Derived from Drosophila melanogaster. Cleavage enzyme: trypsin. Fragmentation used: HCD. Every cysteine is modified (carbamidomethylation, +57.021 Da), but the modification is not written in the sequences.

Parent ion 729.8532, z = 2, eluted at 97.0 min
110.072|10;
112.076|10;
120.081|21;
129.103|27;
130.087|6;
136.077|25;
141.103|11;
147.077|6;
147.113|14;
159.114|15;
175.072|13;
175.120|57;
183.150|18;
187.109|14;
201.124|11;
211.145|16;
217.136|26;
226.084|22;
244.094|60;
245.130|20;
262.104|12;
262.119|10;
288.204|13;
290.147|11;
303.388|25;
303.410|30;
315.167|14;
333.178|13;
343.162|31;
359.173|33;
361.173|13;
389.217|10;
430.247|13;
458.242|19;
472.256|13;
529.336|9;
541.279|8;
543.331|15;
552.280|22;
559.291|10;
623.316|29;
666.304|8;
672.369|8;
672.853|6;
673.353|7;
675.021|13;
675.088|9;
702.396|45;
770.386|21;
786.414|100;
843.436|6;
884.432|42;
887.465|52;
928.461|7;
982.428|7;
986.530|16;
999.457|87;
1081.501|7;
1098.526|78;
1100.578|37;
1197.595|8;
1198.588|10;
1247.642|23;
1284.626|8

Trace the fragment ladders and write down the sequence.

Precursor neutral mass is 1457.692 Da (m/z 729.8532, charge state 2+).

y series (read from the C-terminus; start 19.018, water plus a proton):
y1 175.120: +156.102 = R
y2 290.147: +115.027 = D
y3 389.217: +99.070 = V
y4 552.280: +163.063 = Y
y5 623.316: +71.036 = A
y6 770.386: +147.070 = F
y7 884.432: +114.046 = N
y8 999.457: +115.025 = D
y9 1098.526: +99.069 = V
y10 1197.595: +99.069 = V
y11 1284.626: +87.031 = S
From the last y ion to the whole peptide (MH+): 174.07 = a mass that would fit S + S

Starting from a proton (1.007), the b series reads from the N-terminus:
b2 175.072: +174.065 = a mass that would fit S + S
b3 262.104: +87.032 = S
b4 361.173: +99.069 = V

These singly charged ions give only part of the sequence: [gap 174.065]SVVDNFAYVDR.

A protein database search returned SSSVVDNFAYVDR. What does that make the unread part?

174.065 Da is SS, whose residues add up to 174.064.
The peptide's calculated mass is 1457.679 Da.

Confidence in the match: confident
Peak labels: [(120.081, "imm F"), (136.077, "imm Y"), (147.077, "a2"), (159.114, "int SV-28"), (175.072, "b2"), (175.120, "y1"), (187.109, "int SV"), (244.094, "b3-18"), (262.104, "b3"), (262.119, "int NF"), (290.147, "y2"), (333.178, "a4"), (343.162, "b4-18"), (361.173, "b4"), (389.217, "y3"), (552.280, "y4"), (623.316, "y5"), (770.386, "y6"), (884.432, "y7"), (982.428, "y8-17"), (999.457, "y8"), (1081.501, "y9-17"), (1098.526, "y9"), (1197.595, "y10"), (1198.588, "y10 13C"), (1284.626, "y11")]